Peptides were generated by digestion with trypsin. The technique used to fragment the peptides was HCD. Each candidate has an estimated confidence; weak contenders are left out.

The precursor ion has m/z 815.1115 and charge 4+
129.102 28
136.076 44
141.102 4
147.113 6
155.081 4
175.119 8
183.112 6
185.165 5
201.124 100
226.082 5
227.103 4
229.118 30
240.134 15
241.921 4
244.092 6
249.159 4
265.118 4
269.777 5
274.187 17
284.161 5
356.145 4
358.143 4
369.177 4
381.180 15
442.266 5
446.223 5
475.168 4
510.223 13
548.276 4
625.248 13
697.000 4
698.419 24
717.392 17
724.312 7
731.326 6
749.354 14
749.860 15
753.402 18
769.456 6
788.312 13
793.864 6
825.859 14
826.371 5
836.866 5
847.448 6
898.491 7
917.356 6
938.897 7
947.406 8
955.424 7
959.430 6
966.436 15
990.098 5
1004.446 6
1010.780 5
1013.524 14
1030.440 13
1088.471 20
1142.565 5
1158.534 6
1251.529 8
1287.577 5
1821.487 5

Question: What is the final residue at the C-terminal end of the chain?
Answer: It is lysine (K).

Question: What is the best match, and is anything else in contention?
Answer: DLTDEEKQEYLNEYEAEKIEYN(+0.98)ESM(+15.99)K, very high

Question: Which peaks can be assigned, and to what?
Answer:
a2 201.12
immonium Y 136.08
b2 229.12
y1-H2O 129.10
b9 1088.47
y3 381.18
y8-CH4SO 966.44
y13++ 825.86
y4 510.22
y8 1030.44
y6 788.31
y5 625.25
y15++ 947.41
b10 1251.53
y15-NH3++ 938.90
y6-CH4SO 724.31
b8 959.43
y13-CH4SO++ 793.86
b12-NH3++ 731.33
internal-NE 244.09
y1 147.11
y7 917.36
y9 1158.53
y10 1287.58
internal-AEKI 442.27
internal-NE-H2O 226.08
y4-CH4SO 446.22
internal-TDEE 475.17

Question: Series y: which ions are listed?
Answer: y1, y3, y4, y5, y6, y7, y8, y9, y10, y13 and y15.

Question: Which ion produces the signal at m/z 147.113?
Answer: Ion y1 is the peak at m/z 147.113: the last residue (K), charge 1+.

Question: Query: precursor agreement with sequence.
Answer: Theory gives m/z 815.1105; the error is then +1.2 ppm.